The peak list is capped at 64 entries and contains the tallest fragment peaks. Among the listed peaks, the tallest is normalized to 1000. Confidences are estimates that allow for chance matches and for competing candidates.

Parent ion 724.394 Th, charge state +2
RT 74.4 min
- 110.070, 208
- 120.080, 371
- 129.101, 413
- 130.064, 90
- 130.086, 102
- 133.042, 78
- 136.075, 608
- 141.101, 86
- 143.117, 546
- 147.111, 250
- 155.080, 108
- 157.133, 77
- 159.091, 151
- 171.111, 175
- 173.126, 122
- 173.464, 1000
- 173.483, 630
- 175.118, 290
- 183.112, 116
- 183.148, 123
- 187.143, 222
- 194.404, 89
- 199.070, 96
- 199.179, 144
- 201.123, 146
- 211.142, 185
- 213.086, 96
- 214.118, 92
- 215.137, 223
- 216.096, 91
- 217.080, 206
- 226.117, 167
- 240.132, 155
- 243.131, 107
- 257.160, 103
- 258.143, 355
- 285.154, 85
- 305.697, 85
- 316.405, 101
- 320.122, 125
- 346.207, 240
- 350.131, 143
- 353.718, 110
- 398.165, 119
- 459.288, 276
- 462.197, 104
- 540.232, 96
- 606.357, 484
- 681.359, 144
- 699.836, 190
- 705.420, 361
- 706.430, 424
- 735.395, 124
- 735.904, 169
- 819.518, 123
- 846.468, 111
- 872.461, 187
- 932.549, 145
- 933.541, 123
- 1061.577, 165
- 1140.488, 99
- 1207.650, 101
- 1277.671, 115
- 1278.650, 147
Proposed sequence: GLSEENLVFLAQK
Est. probability: 99%
Modified residues: none | Elemental formula: C65H106N16O21 | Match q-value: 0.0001 | Precursor neutral mass: 1446.773 Da | Order taken from the database: G1-L2, N6-L7, A11-Q12
Peak identities:
| m/z | ion |
|---|---|
| 120.080 | imm. F |
| 129.101 | y1-H2O |
| 130.086 | y1-NH3 |
| 143.117 | a2 |
| 147.111 | y1 |
| 171.111 | b2 |
| 240.132 | b3-H2O |
| 257.160 | y2-H2O |
| 258.143 | b3 |
| 346.207 | y3 |
| 459.288 | y4 |
| 606.357 | y5 |
| 705.420 | y6 |
| 932.549 | y8 |
| 1277.671 | y11 |

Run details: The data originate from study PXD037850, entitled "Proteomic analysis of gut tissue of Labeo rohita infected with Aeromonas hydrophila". Material from Labeo rohita was analysed. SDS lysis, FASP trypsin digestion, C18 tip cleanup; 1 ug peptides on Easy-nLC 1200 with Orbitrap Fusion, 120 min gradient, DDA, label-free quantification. Conditions of this sample: material: intestine tissue; treatment: vehicle (PBS injection); time: 48 hours post infection. The enzyme used for digestion was trypsin. Acquisition details: instrument Orbitrap Fusion, fragmentation HCD.